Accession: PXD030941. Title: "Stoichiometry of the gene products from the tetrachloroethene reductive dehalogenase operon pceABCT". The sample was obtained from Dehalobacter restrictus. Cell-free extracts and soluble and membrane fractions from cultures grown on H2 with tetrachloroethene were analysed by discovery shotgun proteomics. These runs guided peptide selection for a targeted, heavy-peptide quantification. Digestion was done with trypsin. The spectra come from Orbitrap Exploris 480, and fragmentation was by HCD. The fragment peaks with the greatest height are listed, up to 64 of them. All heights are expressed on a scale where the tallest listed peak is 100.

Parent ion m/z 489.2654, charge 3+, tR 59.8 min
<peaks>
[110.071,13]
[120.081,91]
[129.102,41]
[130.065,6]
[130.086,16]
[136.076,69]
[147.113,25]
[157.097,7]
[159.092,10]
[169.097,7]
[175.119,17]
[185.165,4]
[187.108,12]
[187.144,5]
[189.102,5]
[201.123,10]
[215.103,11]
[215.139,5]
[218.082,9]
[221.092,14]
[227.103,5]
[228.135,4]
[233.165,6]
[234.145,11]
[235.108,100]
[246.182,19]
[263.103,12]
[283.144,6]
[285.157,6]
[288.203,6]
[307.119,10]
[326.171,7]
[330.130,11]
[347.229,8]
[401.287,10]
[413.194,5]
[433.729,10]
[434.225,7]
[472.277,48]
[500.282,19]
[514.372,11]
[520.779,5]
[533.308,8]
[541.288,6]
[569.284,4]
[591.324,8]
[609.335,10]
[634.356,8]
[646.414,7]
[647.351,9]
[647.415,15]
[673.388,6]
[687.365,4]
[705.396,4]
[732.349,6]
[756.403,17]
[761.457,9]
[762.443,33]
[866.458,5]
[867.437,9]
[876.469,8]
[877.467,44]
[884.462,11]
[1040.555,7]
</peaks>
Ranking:
1. TRIEFNATWLSK	0.99
Mods: none; Formula: C67H104N18O19; Explained intensity: 27%; Protein: Tyrosine--tRNA ligase (tyrS, A0A857DPG7); Organism: Dehalobacter restrictus; Order taken from the database: T1-E4
Peak assignments: 120.081 [immonium F]; 129.102 [y1-H2O]; 130.086 [y1-NH3]; 147.113 [y1]; 159.092 [immonium W]; 234.145 [y2]; 347.229 [y3]; 500.282 [b4]; 533.308 [y4]; 634.356 [y5]; 647.351 [b5]; 705.396 [y6]